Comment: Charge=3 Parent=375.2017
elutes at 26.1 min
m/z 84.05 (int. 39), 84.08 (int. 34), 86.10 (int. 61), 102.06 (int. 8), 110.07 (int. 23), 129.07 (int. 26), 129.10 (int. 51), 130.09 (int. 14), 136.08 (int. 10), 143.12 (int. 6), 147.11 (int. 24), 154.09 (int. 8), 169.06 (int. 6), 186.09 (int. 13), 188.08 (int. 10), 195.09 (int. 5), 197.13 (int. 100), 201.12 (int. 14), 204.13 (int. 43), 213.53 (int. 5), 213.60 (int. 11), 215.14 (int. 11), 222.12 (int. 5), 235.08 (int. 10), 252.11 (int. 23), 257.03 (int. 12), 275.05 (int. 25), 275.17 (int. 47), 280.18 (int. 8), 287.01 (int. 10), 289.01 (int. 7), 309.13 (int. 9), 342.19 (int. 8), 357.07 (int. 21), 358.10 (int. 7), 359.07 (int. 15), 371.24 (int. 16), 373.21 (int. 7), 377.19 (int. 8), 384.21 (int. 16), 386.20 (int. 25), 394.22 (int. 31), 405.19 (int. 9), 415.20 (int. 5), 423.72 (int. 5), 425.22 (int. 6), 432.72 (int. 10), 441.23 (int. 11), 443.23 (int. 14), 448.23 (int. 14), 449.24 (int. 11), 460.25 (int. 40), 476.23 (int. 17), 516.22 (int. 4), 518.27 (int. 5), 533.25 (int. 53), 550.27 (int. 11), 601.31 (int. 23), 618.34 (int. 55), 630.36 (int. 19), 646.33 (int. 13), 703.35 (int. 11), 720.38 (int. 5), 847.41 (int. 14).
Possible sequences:
1) EINHGIGQAGK, almost certain, 99%
Molecular formula: C47H78N16O16; Monoisotopic mass: 1122.5782 Da; Matched intensity: 51%; Backbone bonds with an ion: 7 of 10; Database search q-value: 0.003; Protein: Suprabasin (SBSN, Q6UWP8)
Assigned peaks:
- 84.05: imm. E-H2O
- 84.08: imm. K-NH3
- 86.10: imm. L/I
- 102.06: a1
- 110.07: imm. H
- 129.10: y1-H2O
- 130.09: y1-NH3
- 147.11: y1
- 204.13: y2
- 215.14: a2
- 222.12: y5-NH3++
- 275.17: y3
- 309.13: internal NHG
- 384.21: y8++
- 386.20: y4-NH3
- 425.22: b8++
- 432.72: y9-NH3++
- 441.23: y9++
- 443.23: y5-NH3
- 460.25: y5
- 476.23: b4-H2O
- 533.25: b5-H2O
- 630.36: y7
- 646.33: b6-H2O
- 703.35: b7-H2O

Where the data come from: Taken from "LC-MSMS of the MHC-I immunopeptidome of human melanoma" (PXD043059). Species sampled: Homo sapiens. Sample conditions: extract: MHC class I immunoprecipitated peptides. Measurement was carried out with no protease digestion. Mass spectrometer used: orbitrap.